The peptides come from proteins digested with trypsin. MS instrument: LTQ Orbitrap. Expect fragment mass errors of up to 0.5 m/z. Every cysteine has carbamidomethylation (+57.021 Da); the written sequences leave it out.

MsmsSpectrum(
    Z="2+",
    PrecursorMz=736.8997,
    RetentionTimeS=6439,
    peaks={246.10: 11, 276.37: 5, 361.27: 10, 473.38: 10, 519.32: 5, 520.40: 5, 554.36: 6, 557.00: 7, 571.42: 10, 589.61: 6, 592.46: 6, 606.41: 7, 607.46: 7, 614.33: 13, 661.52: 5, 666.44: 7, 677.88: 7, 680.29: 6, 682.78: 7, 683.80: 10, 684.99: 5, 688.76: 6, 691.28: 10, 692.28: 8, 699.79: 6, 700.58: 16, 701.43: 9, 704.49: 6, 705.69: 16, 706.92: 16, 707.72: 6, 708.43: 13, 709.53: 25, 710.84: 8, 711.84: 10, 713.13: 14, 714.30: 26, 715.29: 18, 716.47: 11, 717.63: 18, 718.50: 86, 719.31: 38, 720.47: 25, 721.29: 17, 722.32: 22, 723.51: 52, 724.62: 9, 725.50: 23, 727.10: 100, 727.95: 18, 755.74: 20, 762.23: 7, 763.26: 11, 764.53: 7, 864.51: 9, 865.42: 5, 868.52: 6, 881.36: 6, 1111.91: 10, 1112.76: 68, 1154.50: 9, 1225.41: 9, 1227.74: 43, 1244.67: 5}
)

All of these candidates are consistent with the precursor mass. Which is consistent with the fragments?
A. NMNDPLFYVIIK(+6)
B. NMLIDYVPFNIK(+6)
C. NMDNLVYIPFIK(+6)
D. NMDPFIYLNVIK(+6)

Choice D (NMDPFIYLNVIK(+6)). The matched b and y ions number 6 for A, 5 for B, 7 for C and 12 for D.

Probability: 0.99
Ions assigned: {"592.46": "y5", "755.74": "y6 +Y", "868.52": "y7 +I", "1112.76": "y9 +PF", "557.00": "y9(2+)", "1227.74": "y10 +D", "614.33": "y10(2+)", "246.10": "b2 +NM", "361.27": "b3 +D", "718.50": "b6 +PFI", "881.36": "b7 +Y", "864.51": "b7-NH3", "719.31": "b6 13C", "865.42": "b7-NH3 13C"}